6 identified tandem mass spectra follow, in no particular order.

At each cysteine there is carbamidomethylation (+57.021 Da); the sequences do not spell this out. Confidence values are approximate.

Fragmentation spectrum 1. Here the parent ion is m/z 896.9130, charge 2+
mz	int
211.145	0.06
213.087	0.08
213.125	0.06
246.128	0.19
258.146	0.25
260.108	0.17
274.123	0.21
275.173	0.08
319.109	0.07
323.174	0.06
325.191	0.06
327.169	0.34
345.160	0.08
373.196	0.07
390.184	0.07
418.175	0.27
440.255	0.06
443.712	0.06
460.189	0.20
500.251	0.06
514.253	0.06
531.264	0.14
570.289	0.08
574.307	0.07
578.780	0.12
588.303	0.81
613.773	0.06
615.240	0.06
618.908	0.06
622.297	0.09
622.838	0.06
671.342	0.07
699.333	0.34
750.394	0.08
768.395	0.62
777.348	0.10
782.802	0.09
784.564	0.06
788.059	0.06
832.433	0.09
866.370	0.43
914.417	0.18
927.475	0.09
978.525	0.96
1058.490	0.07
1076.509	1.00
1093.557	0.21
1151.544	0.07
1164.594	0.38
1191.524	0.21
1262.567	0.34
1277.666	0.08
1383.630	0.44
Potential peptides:
- SAVCIADPLPT(ph)PSQEK (confidence 95%)
Marked peaks: {"int. PL": 211.145, "int. DP": 213.087, "int. CI-CO": 246.128, "b3": 258.146, "int. VC": 260.108, "int. CI": 274.123, "int. CIA": 345.160, "a4": 390.184, "b4": 418.175, "int. CIAD": 460.189, "b5": 531.264, "y5-H2O": 570.289, "y5": 588.303, "y6-H3PO4": 671.342, "y7-H3PO4": 768.395, "y7": 866.370, "b9": 927.475, "y9-H3PO4": 978.525, "y9-H2O": 1058.490, "y9": 1076.509, "y10-H3PO4": 1093.557, "y11-H3PO4": 1164.594, "y10": 1191.524, "y11": 1262.567, "y12-H3PO4": 1277.666}

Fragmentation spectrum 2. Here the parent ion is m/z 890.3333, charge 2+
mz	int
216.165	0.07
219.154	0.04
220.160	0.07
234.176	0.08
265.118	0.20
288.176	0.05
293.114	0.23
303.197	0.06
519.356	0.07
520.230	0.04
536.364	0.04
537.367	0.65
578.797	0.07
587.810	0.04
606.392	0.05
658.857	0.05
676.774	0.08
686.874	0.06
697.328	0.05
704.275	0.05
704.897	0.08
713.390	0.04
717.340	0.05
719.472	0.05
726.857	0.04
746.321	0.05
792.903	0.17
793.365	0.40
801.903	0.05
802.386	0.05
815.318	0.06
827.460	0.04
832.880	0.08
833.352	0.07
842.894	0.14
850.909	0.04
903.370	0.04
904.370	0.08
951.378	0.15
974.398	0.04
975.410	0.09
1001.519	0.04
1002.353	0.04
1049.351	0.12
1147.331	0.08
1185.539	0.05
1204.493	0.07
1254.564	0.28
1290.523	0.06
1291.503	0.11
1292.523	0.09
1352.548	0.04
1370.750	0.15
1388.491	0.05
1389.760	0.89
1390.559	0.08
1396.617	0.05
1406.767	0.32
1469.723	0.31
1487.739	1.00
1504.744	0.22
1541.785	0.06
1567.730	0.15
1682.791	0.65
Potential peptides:
- EYVSNDAAQS(ph)DDEEK (confidence 90%)
Marked peaks: {"a2": 265.118, "b2": 293.114, "y4": 520.230, "y6-H3PO4": 704.275, "y8-H3PO4": 903.370, "y9-H3PO4": 974.398, "y12-H3PO4": 1290.523, "y12": 1388.491}

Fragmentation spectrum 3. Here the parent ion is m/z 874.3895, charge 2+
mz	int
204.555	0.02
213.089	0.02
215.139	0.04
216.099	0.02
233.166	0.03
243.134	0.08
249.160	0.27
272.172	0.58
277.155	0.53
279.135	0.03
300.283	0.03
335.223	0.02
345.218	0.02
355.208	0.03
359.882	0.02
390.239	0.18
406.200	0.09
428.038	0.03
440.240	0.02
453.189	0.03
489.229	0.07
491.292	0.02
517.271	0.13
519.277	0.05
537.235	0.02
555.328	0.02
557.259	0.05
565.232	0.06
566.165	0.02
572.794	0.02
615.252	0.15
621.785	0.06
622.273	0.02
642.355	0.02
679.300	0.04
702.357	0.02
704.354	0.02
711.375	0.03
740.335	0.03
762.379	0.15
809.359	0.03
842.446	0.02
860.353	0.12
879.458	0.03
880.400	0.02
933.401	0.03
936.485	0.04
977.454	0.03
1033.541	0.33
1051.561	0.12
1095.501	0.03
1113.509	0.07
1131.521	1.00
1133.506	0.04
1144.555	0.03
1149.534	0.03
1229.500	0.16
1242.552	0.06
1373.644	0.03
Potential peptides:
- IYLEPGPAS(ph)SSLT(ph)PR (confidence 98%)
Marked peaks: {"int. LE-CO": 215.139, "int. LE": 243.134, "a2": 249.160, "y2": 272.172, "b2": 277.155, "y3-H3PO4": 355.208, "b3": 390.239, "int. YLE": 406.200, "y3": 453.189, "y9-H3PO4^2+": 489.229, "b4": 519.277, "y5-H3PO4": 555.328, "y11^2+": 615.252, "y6-H3PO4": 642.355, "y6": 740.335, "y7-H3PO4": 809.359, "y8-H3PO4": 880.400, "y9-H3PO4": 977.454, "y11-H3PO4": 1131.521, "y11": 1229.500, "y13-H3PO4": 1373.644}

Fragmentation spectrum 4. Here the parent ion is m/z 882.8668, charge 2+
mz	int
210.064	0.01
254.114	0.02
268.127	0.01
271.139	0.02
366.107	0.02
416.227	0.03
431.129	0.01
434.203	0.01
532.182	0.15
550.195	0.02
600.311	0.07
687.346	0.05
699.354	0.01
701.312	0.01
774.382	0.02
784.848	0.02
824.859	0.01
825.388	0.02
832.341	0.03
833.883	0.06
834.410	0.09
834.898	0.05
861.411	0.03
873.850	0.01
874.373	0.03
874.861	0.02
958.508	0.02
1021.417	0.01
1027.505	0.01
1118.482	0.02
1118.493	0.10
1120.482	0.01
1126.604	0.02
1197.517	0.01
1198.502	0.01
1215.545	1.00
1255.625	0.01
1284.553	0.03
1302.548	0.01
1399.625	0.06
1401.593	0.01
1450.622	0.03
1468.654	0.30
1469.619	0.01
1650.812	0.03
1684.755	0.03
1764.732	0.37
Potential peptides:
- TPS(ph)PSPPCSSSPSPSGR (confidence 95%)
Marked peaks: {"b3-H3PO4": 268.127, "b3": 366.107, "y4": 416.227, "b5-H2O": 532.182, "b5": 550.195, "y6": 600.311, "y7": 687.346, "y8": 774.382, "y16^2+": 832.341, "parent-H3PO4^2+": 833.883, "y9": 861.411, "parent-H2O^2+": 873.850, "y10": 1021.417, "y11": 1118.493, "y12-H2O": 1197.517, "y12-NH3": 1198.502, "y12": 1215.545, "y13-H2O": 1284.553, "y14": 1399.625, "y15-H3PO4": 1468.654, "parent": 1764.732}

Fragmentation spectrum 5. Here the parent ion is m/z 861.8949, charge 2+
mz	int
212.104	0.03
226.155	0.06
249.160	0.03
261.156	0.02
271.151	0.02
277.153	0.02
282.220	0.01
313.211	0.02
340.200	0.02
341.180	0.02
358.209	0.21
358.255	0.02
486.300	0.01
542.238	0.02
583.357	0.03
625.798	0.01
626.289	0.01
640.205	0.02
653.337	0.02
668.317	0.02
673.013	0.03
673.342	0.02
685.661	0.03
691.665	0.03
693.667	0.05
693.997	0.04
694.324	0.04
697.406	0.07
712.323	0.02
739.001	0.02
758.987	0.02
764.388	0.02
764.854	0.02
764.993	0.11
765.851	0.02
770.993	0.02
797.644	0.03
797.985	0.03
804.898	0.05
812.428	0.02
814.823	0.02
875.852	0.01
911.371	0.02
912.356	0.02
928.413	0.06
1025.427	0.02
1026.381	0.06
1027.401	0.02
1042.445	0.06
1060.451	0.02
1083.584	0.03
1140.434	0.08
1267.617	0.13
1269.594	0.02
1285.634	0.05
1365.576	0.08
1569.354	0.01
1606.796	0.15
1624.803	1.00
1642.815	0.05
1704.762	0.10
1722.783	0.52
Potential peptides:
- RNS(ph)SDSAIDNPKPNK (confidence 95%)
Marked peaks: {"y2": 261.156, "b2": 271.151, "y3-H2O": 340.200, "y3-NH3": 341.180, "y3": 358.209, "y4": 486.300, "b5-H3PO4": 542.238, "y5": 583.357, "b5": 640.205, "y6": 697.406, "y7": 812.428, "b8": 911.371, "b9-H3PO4": 928.413, "b9": 1026.381, "b10-H3PO4": 1042.445, "y10": 1083.584, "b10": 1140.434, "b12-H3PO4": 1267.617, "y12": 1285.634, "b12": 1365.576, "parent": 1722.783}

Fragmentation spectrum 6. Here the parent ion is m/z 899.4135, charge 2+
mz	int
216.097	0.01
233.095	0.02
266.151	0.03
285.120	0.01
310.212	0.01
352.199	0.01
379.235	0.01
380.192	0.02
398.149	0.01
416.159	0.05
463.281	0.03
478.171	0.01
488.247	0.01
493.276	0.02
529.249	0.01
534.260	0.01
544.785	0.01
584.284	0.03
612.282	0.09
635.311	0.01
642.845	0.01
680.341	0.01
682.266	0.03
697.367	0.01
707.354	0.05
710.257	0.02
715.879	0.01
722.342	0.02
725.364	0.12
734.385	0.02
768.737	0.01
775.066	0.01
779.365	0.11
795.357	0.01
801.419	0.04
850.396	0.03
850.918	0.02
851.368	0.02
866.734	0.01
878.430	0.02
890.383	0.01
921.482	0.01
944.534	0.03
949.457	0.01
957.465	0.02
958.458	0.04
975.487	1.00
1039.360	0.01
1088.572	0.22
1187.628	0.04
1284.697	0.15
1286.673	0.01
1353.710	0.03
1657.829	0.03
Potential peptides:
- MTNS(ph)PVLPVGSTTNGSR (confidence 99%)
Marked peaks: {"int. TN": 216.097, "b2": 233.095, "int. PVL": 310.212, "b4-H3PO4": 416.159, "int. NS(ph)PV": 478.171, "y10^2+": 488.247, "y5": 534.260, "y11^2+": 544.785, "b6-H3PO4": 612.282, "y6": 635.311, "y13^2+": 642.845, "a6": 682.266, "b6": 710.257, "y7": 722.342, "b7-H3PO4": 725.364, "y15-H3PO4^2+": 734.385, "y8": 779.365, "y9": 878.430, "b9-H3PO4": 921.482, "y10-H2O": 957.465, "y10-NH3": 958.458, "y10": 975.487, "y11": 1088.572, "y12": 1187.628, "y13": 1284.697, "y14-H3PO4": 1353.710}

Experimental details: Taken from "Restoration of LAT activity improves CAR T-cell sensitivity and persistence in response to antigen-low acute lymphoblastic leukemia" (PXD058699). Sampled organism(s): Homo sapiens. For digestion, trypsin was used. Measurements were performed with Q Exactive HF-X as the instrument. Note that fragments of known charge are reported as if singly charged.